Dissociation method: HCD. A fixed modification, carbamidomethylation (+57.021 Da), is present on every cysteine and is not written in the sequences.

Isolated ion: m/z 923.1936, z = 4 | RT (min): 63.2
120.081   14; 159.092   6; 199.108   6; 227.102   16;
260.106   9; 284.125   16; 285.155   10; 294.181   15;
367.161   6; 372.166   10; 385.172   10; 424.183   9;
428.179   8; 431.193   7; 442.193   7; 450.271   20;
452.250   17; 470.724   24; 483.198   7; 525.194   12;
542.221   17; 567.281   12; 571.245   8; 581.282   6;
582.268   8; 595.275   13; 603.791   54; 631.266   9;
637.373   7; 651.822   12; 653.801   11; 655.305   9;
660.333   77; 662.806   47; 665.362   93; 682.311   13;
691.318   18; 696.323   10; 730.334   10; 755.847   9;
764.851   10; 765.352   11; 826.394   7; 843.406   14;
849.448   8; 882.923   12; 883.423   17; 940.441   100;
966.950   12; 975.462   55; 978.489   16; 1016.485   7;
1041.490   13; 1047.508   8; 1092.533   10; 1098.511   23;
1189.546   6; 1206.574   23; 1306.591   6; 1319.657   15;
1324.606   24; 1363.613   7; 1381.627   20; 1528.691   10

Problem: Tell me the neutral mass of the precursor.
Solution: 3688.745 Da, obtained as 4 × (m/z − 1.00728).

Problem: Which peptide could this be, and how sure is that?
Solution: PPVGVSGAPSENNIMQWNAVIFGPEGTPFEDGTFK
ID confidence: 99%

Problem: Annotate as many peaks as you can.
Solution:
452.25,y4
567.28,y5
696.32,y6
940.44,y8
470.72,y8^2
1041.49,y9
1098.51,y10
1324.61,y12
662.81,y12^2
1381.63,y13
691.32,y13^2
1528.69,y14
764.85,y14^2
294.18,b3
450.27,b5
665.36,b8
849.45,b10
978.49,b11
1092.53,b12
1206.57,b13
1319.66,b14
1306.59,y12-H2O
653.80,y12-H2O^2
1363.61,y13-H2O
682.31,y13-H2O^2
755.85,y14-H2O^2
1047.51,y19-H2O^2
1189.55,b13-NH3
199.11,TP internal
227.10,PE internal
260.11,MQ internal
284.13,GPE internal
285.16,NAV internal
372.17,WNA internal
385.17,APSE internal
428.18,PSEN internal
431.19,FGPE internal
542.22,PSENN internal
655.31,PSENNI internal
120.08,immonium F
159.09,immonium W
765.35,y14^2 isotope

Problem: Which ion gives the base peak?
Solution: m/z: 940.441 | Ion: y8 | Description: the last 8 residues (PFEDGTFK), charge 1+

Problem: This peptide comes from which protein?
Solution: Ubiquitin-conjugating enzyme E2 B (UBE2B, P63146), residues 20 to 54.

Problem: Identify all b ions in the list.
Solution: b3, b5, b8, b10, b11, b12, b13 and b14.

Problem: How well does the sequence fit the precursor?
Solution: The expected m/z is 923.1950, making the error -1.5 ppm.